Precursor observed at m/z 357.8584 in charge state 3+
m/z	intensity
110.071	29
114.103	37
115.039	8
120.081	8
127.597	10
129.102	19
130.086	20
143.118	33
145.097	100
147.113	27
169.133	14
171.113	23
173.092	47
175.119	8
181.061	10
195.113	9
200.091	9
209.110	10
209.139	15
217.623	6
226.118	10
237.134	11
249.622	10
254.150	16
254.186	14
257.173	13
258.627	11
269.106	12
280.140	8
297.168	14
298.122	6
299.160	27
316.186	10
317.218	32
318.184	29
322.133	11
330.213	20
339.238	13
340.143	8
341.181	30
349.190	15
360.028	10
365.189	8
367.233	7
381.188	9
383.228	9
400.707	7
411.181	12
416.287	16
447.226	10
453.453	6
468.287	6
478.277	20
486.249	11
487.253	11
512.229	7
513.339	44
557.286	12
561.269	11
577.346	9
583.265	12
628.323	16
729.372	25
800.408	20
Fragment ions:
  147.113 y1 +K
  349.190 y3 +MA
  486.249 y4 +H
  557.286 y5 +A
  628.323 y6 +A
  729.372 y7 +T
  365.189 y7(2+)
  800.408 y8 +A
  400.707 y8(2+)
  173.092 b2 +TA
  129.102 y1-H2O
  130.086 y1-NH3
  254.150 b3-H2O
  145.097 a2
  280.140 int(AAH)
  340.143 int(AHM)
  381.188 int(TAAH)
  411.181 int(AAHM)
  110.071 immonium H
Rank 1: TAVATAAHMAK - high, 99%
Modifications: none
Chemical formula: C45H78N14O14S
Precursor mass error: -0.8 ppm
Share of listed intensity explained: 39%
Backbone bonds with an ion: 8 of 10
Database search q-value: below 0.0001
Taxon: Chlamydomonas reinhardtii

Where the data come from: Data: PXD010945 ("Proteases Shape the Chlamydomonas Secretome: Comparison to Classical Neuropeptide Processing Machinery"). The material is from Chlamydomonas reinhardtii. The sample was digested using trypsin. The data come from Orbitrap Fusion.